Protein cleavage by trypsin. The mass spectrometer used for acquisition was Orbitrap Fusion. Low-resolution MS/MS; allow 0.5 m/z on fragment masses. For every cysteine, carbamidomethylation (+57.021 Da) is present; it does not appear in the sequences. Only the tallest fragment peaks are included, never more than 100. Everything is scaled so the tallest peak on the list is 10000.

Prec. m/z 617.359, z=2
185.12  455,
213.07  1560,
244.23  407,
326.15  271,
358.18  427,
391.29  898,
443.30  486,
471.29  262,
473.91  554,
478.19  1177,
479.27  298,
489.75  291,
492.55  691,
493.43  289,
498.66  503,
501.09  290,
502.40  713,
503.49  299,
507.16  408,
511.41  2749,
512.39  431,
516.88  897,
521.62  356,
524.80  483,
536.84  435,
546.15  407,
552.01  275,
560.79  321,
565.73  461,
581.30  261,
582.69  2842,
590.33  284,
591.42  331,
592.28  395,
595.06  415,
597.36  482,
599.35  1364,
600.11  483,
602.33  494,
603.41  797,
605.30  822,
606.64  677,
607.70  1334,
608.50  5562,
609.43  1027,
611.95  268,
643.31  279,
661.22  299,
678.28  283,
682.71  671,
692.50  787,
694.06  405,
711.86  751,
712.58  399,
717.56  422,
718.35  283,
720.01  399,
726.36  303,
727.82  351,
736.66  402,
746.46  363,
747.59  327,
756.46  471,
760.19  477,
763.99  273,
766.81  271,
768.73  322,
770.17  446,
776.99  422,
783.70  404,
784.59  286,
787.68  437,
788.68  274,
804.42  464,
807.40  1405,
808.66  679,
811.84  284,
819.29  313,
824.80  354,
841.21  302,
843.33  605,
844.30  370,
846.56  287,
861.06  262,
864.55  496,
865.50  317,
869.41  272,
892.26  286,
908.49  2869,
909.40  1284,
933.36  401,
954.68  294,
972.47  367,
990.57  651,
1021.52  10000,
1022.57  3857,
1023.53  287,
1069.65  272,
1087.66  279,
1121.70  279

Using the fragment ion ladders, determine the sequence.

From precursor m/z 617.359 and charge 2+, the neutral mass comes to 1232.703 Da.

Take water plus a proton (19.018) as the start and read the y series from the C-terminus:
y2 244.23: +225.21 = maybe K/Q + P; order not shown
y3 391.29: +147.06 = F
y4 478.19: +86.90 = S
y5 591.42: +113.23 = L/I
y7 807.40: +215.98 = maybe D + T, or E + S; order not shown
y8 908.49: +101.09 = T
y9 1021.52: +113.03 = L/I
The gap from the last y ion to the whole peptide (MH+) is 212.19, which corresponds to maybe D + P, or L/I + V; order not shown

With a proton (1.007) as the starting point, the b ladder from the N-terminus reads:
b2 213.07: +212.06 = maybe D + P, or L/I + V; order not shown
b3 326.15: +113.08 = L/I
b 643.31: +317.16 = maybe M + W; order not shown
b 756.46: +113.15 = L/I
b 990.57: +234.11 = maybe A + Y, or F + S, or H + P, or M(+15.99) + S; order not shown
b 1087.66: +97.09 = P
End of the b ladder to MH+ - H2O: 128.04 = K/Q

Partial sequence: <212.06>LT<215.98>LSFP(K/Q). L = Leu or Ile.

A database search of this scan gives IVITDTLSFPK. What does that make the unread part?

IV accounts for the 212.06 gap (calc. 212.152).
DT accounts for the 215.98 gap (calc. 216.075).
The peptide's calculated mass is 1232.702 Da.

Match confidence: high, 99%
Assignments:
244.23,y2
391.29,y3
478.19,y4
591.42,y5
807.40,y7
908.49,y8
1021.52,y9
511.41,y9^2
213.07,b2
326.15,b3
643.31,b6
756.46,b7
990.57,b9
1087.66,b10
1069.65,b10-18
185.12,a2
608.50,precursor-18^2
479.27,y4 M+1
909.40,y8 M+1
1022.57,y9 M+1